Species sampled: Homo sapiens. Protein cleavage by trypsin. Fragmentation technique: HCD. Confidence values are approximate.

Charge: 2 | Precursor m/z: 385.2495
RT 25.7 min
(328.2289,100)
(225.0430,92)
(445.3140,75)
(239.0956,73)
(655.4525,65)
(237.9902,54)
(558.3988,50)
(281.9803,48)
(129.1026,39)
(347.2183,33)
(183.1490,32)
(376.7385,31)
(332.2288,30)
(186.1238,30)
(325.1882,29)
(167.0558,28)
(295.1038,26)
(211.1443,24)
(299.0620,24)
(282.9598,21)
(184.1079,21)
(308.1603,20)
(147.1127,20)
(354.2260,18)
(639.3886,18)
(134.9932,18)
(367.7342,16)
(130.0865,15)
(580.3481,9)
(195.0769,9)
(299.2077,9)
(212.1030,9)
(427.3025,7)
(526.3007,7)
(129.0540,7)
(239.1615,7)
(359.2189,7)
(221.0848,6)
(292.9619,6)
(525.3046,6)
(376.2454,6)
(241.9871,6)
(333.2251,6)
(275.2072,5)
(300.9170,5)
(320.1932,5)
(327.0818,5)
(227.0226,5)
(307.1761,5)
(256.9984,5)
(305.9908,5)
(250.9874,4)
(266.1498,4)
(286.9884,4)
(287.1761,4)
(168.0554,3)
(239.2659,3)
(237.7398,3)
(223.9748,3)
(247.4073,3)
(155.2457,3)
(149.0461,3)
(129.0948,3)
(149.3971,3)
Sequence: NPLLGKK [99%]
Modifications: none; Elemental formula: C35H64N10O9; Calculated mass: 768.4858 Da; Mass error: -1.7 ppm; Intensity explained: 44%; Precursor neutral mass: 768.484 Da
Identified fragments:
(328.2289,100) [y(6)++]
(225.0430,92) [unassigned]
(445.3140,75) [y(4)]
(239.0956,73) [unassigned]
(655.4525,65) [y(6)]
(237.9902,54) [unassigned]
(558.3988,50) [y(5)]
(281.9803,48) [unassigned]
(129.1026,39) [y(1)-H2O]
(347.2183,33) [unassigned]
(183.1490,32) [unassigned]
(376.7385,31) [precursor-NH3++]
(332.2288,30) [y(3)]
(186.1238,30) [unassigned]
(325.1882,29) [b(3)]
(167.0558,28) [unassigned]
(295.1038,26) [unassigned]
(211.1443,24) [unassigned]
(299.0620,24) [unassigned]
(282.9598,21) [unassigned]
(184.1079,21) [a(2)]
(308.1603,20) [b(3)-NH3]
(147.1127,20) [y(1)]
(354.2260,18) [unassigned]
(639.3886,18) [unassigned]
(134.9932,18) [unassigned]
(367.7342,16) [unassigned]
(130.0865,15) [y(1)-NH3]
(580.3481,9) [unassigned]
(195.0769,9) [b(2)-NH3]
(299.2077,9) [LGK internal]
(212.1030,9) [b(2)]
(427.3025,7) [y(4)-H2O]
(526.3007,7) [unassigned]
(129.0540,7) [unassigned]
(239.1615,7) [unassigned]
(359.2189,7) [unassigned]
(221.0848,6) [unassigned]
(292.9619,6) [unassigned]
(525.3046,6) [unassigned]
(376.2454,6) [precursor-H2O++]
(241.9871,6) [unassigned]
(333.2251,6) [unassigned]
(275.2072,5) [y(2)]
(300.9170,5) [unassigned]
(320.1932,5) [unassigned]
(327.0818,5) [unassigned]
(227.0226,5) [unassigned]
(307.1761,5) [b(3)-H2O]
(256.9984,5) [unassigned]
(305.9908,5) [unassigned]
(250.9874,4) [unassigned]
(266.1498,4) [unassigned]
(286.9884,4) [unassigned]
(287.1761,4) [unassigned]
(168.0554,3) [unassigned]
(239.2659,3) [unassigned]
(237.7398,3) [unassigned]
(223.9748,3) [unassigned]
(247.4073,3) [unassigned]
(155.2457,3) [unassigned]
(149.0461,3) [unassigned]
(129.0948,3) [unassigned]
(149.3971,3) [unassigned]